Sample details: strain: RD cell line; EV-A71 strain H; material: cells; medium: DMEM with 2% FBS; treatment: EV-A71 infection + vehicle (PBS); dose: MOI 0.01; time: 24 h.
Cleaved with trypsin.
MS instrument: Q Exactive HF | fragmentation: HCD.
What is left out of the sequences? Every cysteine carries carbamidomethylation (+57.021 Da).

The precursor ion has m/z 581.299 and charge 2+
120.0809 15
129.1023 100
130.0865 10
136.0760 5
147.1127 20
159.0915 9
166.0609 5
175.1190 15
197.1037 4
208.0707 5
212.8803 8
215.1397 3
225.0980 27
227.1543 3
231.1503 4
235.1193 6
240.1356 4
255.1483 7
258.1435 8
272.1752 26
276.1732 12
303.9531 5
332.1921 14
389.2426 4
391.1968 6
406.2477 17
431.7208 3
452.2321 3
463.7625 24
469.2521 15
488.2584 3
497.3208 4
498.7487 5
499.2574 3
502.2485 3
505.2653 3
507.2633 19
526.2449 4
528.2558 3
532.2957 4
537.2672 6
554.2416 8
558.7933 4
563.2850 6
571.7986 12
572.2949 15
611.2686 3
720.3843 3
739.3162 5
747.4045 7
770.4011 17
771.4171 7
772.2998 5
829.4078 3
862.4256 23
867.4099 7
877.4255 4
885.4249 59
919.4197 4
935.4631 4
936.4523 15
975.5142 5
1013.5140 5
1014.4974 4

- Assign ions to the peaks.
  159.0915 = Imm-W; 175.1190 = y1; 272.1752 = a2; 391.1968 = y3; 431.7208 = y7++; 488.2584 = y8++; 572.2949 = parent-H2O++; 771.4171 = b6; 862.4256 = y7; 975.5142 = y8

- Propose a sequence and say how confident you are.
  WLQLETSER, probability 0.85

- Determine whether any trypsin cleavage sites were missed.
  Missed cleavages: none.

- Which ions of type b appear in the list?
  b6.